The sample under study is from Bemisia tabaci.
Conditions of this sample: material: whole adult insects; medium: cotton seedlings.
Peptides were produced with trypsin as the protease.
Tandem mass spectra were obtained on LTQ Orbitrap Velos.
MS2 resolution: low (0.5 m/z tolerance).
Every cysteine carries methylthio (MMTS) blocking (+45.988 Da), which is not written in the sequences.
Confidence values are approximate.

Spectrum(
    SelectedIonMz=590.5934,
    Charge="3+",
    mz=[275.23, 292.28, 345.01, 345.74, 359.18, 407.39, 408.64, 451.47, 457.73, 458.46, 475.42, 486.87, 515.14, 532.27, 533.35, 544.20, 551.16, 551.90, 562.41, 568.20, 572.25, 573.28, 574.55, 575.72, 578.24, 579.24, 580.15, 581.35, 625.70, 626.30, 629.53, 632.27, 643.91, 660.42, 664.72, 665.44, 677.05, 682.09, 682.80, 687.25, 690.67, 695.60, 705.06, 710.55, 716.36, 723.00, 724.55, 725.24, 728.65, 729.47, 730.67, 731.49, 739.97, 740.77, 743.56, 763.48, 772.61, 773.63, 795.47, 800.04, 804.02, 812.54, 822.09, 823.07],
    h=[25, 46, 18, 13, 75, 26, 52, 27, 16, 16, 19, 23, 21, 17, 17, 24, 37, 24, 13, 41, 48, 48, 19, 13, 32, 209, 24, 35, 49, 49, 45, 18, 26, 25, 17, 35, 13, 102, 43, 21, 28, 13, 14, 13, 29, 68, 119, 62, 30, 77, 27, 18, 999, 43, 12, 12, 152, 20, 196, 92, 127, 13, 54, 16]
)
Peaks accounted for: {"687.25": "y5", "408.64": "y6^2", "486.87": "y7^2", "544.20": "y8^2", "682.09": "y10^2", "739.97": "y11^2", "804.02": "y12^2"}
Proposed sequence: YQDLYDREPFFCK (confidence 99%)
Chemical formula: C81H112N18O23S2 | Calculated mass: 1768.7589 Da | Precursor mass error: -0.3 ppm | Backbone bonds with an ion: 7 of 12 | Organism: Bemisia tabaci | Residues the ladder does not order: L4-Y5, P9-K13